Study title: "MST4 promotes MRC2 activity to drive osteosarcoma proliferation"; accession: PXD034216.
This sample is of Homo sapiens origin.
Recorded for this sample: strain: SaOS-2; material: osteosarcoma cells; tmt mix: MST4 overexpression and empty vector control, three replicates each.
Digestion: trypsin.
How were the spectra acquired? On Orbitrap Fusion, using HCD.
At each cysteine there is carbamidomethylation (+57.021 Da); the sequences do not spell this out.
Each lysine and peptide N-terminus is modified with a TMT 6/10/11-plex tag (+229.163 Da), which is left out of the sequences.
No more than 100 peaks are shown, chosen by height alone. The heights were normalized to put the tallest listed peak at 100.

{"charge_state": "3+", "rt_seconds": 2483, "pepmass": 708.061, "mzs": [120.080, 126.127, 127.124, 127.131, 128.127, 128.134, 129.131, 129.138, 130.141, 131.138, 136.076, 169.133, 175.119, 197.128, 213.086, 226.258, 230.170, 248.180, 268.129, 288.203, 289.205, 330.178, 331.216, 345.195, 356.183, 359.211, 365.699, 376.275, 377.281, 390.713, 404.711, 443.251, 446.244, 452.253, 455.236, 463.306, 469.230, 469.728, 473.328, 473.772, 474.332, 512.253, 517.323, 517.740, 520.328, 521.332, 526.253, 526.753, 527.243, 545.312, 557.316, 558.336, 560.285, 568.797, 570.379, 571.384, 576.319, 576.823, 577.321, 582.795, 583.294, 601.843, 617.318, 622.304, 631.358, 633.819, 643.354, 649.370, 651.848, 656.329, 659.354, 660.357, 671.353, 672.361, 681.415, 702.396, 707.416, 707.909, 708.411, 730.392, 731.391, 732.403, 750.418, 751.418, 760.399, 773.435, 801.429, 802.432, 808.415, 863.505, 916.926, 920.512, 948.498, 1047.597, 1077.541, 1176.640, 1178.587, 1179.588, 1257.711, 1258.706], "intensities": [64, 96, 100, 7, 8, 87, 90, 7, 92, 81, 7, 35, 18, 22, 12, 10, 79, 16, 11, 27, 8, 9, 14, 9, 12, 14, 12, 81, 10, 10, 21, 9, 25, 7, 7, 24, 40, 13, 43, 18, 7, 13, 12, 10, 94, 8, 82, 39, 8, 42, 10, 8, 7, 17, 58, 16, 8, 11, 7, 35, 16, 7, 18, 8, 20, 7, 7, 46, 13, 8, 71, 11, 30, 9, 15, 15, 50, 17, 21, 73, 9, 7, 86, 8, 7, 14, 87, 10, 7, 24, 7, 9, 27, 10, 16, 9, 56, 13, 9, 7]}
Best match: TPENHENLFLQPPK - secure, 99%
Modified residues: only the fixed ones
Formula: C91[13C]8H154N22[15N]2O27
Bonds covered: 11 of 13
Protein: Lysine-specific demethylase 3B (KDM3B, Q7LBC6)
Taxon: Homo sapiens
Precursor neutral mass: 2121.161 Da
Marked peaks:
376.275,y1
473.328,y2
570.379,y3
331.216,b1
557.316,b3
671.353,b4
808.415,b5
404.711,b5^2
469.230,b6^2
526.253,b7^2
582.795,b8^2
656.329,b9^2
681.415,y4-17
649.370,y9-17^2
517.740,b7-17^2
120.080,imm(F)
230.170,tag ion
126.127,tag reporter
127.124,tag reporter
127.131,tag reporter
128.127,tag reporter
128.134,tag reporter
129.131,tag reporter
129.138,tag reporter
130.141,tag reporter
131.138,tag reporter
377.281,y1 isotope
469.728,b6^2 isotope
474.332,y2 isotope
526.753,b7^2 isotope
571.384,y3 isotope
583.294,b8^2 isotope
672.361,b4 isotope